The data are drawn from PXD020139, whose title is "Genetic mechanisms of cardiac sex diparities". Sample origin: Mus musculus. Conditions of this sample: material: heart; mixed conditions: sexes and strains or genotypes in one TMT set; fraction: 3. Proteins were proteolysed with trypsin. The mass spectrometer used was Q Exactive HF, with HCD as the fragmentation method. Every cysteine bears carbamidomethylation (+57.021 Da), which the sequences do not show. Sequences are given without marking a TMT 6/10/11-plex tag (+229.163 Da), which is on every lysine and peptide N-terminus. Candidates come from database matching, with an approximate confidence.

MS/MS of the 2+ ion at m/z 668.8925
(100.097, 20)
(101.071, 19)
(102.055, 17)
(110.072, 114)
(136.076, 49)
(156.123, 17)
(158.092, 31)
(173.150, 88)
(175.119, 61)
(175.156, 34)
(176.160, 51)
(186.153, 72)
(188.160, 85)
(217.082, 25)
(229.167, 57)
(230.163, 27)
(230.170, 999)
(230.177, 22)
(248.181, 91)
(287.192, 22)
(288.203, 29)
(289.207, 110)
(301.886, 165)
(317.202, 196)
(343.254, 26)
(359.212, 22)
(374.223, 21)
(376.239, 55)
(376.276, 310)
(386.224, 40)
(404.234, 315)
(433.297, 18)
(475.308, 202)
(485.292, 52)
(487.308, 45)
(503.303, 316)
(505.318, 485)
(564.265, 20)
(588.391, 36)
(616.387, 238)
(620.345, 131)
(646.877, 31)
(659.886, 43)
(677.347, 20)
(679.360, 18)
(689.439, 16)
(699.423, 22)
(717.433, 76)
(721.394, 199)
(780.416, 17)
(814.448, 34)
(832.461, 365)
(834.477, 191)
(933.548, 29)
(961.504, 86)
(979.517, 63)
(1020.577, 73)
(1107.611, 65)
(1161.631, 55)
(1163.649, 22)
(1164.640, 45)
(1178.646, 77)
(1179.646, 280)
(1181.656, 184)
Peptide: SSVLTN[+0.9840]EK, 99%
Chemical formula: C52[13C]8H103N11[15N]2O20
Calculated monoisotopic mass: 1335.7651 Da
Precursor error: +4.0 ppm
Explained intensity: 70%
Bond coverage: 7 of 7
Protein match: Sorbin and SH3 domain-containing protein 1 (Sorbs1, Q62417)
Protein positions: 332-339
Precursor neutral mass: 1335.770 Da
Residues whose order the peaks leave open: none
Annotated peaks: 102.055 [immonium E], 217.082 [internal-TN[+0.9840]], 230.170 [tag ion], 289.207 [a1], 317.202 [b1], 376.239 [a2], 376.276 [y1], 386.224 [b2-H2O], 404.234 [b2], 475.308 [a3], 485.292 [b3-H2O], 487.308 [y2-H2O], 503.303 [b3], 505.318 [y2], 588.391 [a4], 616.387 [b4], 620.345 [y3], 659.886 [prec-H2O²⁺], 689.439 [a5], 699.423 [b5-H2O], 717.433 [b5], 721.394 [y4], 814.448 [b6-H2O], 832.461 [b6], 834.477 [y5], 933.548 [y6], 961.504 [b7], 1020.577 [y7]